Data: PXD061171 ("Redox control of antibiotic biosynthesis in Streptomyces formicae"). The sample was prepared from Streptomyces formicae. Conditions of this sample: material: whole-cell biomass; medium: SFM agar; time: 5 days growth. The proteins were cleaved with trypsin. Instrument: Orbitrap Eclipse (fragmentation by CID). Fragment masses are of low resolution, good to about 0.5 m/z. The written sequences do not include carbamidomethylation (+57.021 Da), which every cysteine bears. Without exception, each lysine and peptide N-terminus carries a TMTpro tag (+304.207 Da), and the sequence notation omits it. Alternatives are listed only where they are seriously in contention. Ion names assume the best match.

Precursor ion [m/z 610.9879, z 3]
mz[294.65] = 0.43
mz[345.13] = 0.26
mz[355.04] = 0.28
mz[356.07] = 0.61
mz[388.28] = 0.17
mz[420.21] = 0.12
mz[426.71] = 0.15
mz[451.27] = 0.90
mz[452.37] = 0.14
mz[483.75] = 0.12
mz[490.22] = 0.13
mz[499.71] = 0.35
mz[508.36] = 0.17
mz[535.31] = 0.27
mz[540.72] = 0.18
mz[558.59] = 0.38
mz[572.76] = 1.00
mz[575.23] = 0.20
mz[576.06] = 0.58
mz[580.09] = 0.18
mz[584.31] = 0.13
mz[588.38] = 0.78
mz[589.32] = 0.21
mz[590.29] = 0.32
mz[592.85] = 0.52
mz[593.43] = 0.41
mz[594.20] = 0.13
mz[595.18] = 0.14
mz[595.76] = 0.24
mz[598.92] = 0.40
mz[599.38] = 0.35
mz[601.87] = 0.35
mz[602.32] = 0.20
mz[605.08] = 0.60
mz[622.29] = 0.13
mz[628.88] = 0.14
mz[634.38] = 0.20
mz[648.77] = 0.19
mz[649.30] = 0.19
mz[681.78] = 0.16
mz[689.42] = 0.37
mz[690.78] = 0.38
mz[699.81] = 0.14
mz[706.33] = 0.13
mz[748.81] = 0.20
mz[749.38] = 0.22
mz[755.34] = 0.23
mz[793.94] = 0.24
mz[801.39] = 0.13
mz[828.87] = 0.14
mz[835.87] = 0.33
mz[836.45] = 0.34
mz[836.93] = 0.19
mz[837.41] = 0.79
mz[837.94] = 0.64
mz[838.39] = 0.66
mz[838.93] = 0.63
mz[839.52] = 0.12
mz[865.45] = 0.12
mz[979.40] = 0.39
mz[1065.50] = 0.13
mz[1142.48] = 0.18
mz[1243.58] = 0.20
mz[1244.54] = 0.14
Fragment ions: y1 451.27; y2 588.38; y2++ 294.65; y3 689.42; y4++ 426.71; y6++ 483.75; y9++ 599.38; y10++ 649.30; y11++ 706.33; b1 420.21; b2 535.31; b3 634.38; b6 865.45; b8 979.40; b8++ 490.22; b9 1142.48; b10 1243.58; b10++ 622.29; b11++ 690.78; b11-H2O++ 681.78; p-H2O+++ 605.08; y1 isotope 452.37; y2 isotope 589.32; b10 isotope 1244.54
Candidates, best first:
1) DDVSGSGGYTHK, 99%
Formula: C66[13C]14H125N17[15N]4O27
Intensity explained: 35%
Residues whose order the peaks leave open: S4-S6